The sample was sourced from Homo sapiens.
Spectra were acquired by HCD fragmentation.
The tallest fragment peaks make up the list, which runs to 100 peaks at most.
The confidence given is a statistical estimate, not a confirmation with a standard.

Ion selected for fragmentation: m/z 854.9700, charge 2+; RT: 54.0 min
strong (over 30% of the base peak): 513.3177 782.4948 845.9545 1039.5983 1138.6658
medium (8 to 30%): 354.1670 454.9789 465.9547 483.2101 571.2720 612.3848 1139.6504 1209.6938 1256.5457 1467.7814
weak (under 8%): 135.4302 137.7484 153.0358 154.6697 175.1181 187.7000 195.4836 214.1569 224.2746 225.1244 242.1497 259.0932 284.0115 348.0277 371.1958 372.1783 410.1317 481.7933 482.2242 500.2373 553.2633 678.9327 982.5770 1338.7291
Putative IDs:
  QLEEAVGEAGLVPQLR	99%
Modifications: none | Calculated mass: 1707.9155 Da | Error: +5.8 ppm | Matched intensity: 82% | Bonds covered: 10 of 15 | Protein: tRNA (34-2'-O)-methyltransferase regulator WDR6 (WDR6, Q9NNW5) | Protein positions: 1018-1033 | Protein's organism: Homo sapiens | Stretches of unproven order: Q1-L2, E8-A9, G10-L11, P13-L15
Fragment annotation: 175.1181 y1, 513.3177 y4, 612.3848 y5, 782.4948 y7, 982.5770 y9, 1039.5983 y10, 1138.6658 y11, 1209.6938 y12, 1338.7291 y13, 1467.7814 y14, 242.1497 b2, 371.1958 b3, 500.2373 b4, 571.2720 b5, 225.1244 b2-NH3, 354.1670 b3-NH3, 482.2242 b4-H2O, 483.2101 b4-NH3, 553.2633 b5-H2O, 214.1569 a2, 845.9545 precursor-H2O++, 259.0932 int EE, 372.1783 int LEE